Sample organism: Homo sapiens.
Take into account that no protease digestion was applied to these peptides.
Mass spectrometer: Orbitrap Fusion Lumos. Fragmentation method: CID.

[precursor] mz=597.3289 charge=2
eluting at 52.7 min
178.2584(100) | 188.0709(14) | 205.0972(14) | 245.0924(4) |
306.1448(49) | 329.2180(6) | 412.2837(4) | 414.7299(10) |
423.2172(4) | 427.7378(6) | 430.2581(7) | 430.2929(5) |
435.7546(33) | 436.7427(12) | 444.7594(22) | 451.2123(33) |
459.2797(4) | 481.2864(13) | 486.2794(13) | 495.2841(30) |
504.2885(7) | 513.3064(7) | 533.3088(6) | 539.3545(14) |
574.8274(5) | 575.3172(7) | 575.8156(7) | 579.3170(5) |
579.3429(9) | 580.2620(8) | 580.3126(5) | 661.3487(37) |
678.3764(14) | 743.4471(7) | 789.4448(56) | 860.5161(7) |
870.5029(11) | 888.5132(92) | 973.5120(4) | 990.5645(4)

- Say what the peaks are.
  y1 +W at 205.10, y2 +T at 306.14, y4 +KV at 533.31, y6 +PL at 743.45, b3 +RMY at 451.21, b5 +PL at 661.35, b6 +K at 789.44, b7 +V at 888.51, b7++ at 444.76, b8++ +T at 495.28, b7-H2O at 870.50, b7-H2O++ at 435.75, b8-H2O++ at 486.28, a3 at 423.22, a7 at 860.52, int. KVT at 329.22, int. PLKVT at 539.35

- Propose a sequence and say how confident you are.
  RMYPLKVTW, near certain

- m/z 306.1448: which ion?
  That's y2 at m/z 306.1448, in other words the last 2 residues (TW), charge 1+.